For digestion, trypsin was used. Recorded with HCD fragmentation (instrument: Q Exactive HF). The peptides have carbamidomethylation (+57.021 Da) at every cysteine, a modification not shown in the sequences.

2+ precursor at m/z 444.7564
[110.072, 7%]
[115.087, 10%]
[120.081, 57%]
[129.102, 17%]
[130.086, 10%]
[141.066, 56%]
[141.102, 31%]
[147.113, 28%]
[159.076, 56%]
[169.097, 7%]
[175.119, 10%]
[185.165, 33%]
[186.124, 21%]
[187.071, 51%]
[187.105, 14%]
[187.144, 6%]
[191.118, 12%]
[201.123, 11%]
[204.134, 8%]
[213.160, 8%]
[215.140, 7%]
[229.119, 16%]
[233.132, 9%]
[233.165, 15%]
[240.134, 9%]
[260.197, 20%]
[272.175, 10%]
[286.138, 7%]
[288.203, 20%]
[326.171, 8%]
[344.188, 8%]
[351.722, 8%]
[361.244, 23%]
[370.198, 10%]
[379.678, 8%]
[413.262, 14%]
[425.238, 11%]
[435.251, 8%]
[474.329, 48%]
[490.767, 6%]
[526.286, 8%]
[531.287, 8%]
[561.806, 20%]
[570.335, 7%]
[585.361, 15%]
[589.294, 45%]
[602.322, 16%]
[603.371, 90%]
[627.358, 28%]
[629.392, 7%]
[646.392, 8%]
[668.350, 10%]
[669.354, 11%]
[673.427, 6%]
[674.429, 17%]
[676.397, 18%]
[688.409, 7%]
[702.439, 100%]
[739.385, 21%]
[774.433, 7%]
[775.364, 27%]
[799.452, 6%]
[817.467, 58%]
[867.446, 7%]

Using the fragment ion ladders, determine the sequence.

The precursor ion (m/z 444.7564, charge 2+) has a neutral mass of 887.498 Da.

Take water plus a proton (19.018) as the start and read the y series from the C-terminus:
y1 147.113: +128.095 = K
y2 260.197: +113.084 = L/I
y3 361.244: +101.047 = T
y4 474.329: +113.085 = L/I
y5 603.371: +129.042 = E
y6 702.439: +99.068 = V
y7 817.467: +115.028 = D
What remains between the final y ion and the whole peptide (MH+)? 71.04 = A

From a start of one proton (1.007), the b ions read from the N-terminal end:
b ion 187.071: +186.064 = a gap that may be W, or A + D, or E + G (this step gives no order)
b ion 286.138: +99.067 = V

The spectrum is assigned to ADVELTLK, calculated mass 887.496 Da. The ladders do not distinguish L from I.

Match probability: 0.99
Fragment matches: 702.439 y6 | 603.371 y5 | 817.467 y7 | 159.076 a2 | 187.071 b2 | 474.329 y4 | 147.113 y1 | 361.244 y3 | 260.197 y2 | 129.102 y1-H2O | 229.119 int(VE) | 585.361 y5-H2O | 201.123 int(VE-CO) | 130.086 y1-NH3 | 351.722 y6²⁺ | 215.140 int(LT) | 286.138 b3 | 799.452 y7-H2O | 187.144 int(LT-CO)
Likely also present: VLAALQHAGELGR [z=3] - 175.119 y1 | 213.160 b2 | 531.287 y5 | 602.322 y6 | 739.385 y7 | 867.446 y8